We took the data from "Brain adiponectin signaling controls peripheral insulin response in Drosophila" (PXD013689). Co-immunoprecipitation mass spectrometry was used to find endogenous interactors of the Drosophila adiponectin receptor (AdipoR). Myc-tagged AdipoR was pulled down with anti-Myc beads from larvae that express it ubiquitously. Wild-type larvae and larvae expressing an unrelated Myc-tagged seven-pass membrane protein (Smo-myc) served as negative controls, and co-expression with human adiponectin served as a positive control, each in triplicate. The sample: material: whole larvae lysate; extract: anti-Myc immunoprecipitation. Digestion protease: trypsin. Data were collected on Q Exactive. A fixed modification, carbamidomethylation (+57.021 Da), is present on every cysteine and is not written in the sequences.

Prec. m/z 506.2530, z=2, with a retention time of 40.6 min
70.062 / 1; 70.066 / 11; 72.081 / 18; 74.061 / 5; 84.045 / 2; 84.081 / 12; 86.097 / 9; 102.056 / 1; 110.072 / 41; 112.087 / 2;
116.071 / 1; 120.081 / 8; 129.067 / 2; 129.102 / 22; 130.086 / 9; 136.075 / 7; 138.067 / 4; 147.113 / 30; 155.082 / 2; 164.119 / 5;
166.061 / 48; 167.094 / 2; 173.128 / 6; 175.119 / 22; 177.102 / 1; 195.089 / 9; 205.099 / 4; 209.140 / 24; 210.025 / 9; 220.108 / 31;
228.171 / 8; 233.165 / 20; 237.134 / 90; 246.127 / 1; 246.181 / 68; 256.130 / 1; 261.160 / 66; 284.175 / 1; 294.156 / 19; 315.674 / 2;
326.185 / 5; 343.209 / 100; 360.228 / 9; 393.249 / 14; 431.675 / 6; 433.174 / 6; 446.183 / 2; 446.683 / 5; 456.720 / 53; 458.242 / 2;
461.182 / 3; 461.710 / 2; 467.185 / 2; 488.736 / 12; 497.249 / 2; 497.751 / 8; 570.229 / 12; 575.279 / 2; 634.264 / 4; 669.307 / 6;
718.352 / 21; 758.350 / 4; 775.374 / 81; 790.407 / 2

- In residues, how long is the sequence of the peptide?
  The peptide is 9 residues long.

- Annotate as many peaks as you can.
  175.119 = y1 +R; 343.209 = y3 +PA; 718.352 = y6 +PYD; 775.374 = y7 +G; 456.720 = y8++ +H; 237.134 = b2 +VH; 294.156 = b3 +G; 326.185 = y3-NH3; 758.350 = y7-NH3; 209.140 = a2; 497.249 = parent-H2O++; 155.082 = internal GP; 167.094 = internal HG-CO; 195.089 = internal HG; 433.174 = internal GPYD; 70.066 = imm. P; 72.081 = imm. V; 110.072 = imm. H; 112.087 = imm. R-NH3; 136.075 = imm. Y

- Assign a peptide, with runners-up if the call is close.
  VHGPYDPAR
How sure: near certain, 99%
Close rivals: n/a

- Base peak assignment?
  You are looking at y3 at m/z 343.209, which corresponds to the last 3 residues (PAR), charge 1+.